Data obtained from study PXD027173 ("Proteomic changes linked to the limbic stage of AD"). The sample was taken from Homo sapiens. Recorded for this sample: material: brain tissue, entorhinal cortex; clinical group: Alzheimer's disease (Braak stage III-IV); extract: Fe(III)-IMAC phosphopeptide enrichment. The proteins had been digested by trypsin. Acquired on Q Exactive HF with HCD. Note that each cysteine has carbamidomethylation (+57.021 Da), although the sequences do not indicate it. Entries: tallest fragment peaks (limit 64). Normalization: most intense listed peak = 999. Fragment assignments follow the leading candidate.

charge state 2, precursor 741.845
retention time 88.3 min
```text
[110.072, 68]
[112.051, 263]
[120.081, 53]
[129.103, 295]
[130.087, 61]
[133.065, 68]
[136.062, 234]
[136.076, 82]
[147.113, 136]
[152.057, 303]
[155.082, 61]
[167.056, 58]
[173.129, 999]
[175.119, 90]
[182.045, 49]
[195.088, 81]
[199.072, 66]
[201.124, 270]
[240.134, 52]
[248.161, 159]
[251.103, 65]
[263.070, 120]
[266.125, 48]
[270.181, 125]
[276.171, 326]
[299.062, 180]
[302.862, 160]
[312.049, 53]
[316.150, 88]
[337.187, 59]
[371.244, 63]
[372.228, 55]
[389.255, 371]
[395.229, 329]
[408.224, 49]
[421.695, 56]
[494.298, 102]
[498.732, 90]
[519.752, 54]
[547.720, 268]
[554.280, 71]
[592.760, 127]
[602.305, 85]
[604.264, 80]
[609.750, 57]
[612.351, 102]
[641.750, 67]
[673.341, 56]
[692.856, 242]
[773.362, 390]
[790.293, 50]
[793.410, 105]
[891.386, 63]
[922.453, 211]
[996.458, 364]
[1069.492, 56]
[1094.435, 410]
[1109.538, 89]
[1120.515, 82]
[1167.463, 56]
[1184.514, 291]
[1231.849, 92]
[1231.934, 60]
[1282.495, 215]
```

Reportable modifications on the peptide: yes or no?
Yes, this peptide carries phosphorylation on S6.

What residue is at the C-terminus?
R (arginine).

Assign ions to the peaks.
{"120.08": "immonium F", "175.12": "y1", "276.17": "b2", "371.24": "b3-18", "372.23": "b3-17", "389.26": "b3", "421.70": "y8-98^2+", "498.73": "y10-98^2+", "547.72": "y10^2+", "604.26": "y11^2+", "612.35": "b6-98", "692.86": "precursor-98^2+", "773.36": "y7", "996.46": "y10-98", "1094.44": "y10", "1109.54": "y11-98", "1120.52": "b10"}

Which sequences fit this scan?
FKIPGS[Phospho]PPESMGR
Assignment confidence: 99%

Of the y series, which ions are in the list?
y1, y7, y10 and y11.

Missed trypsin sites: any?
Missed sites: 1, after K2.

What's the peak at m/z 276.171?
The peak at m/z 276.171 belongs to b2, i.e. the first 2 residues (FK), charge 1+.

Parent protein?
Rab GDP dissociation inhibitor beta (GDI2, P50395), residues 56 to 68.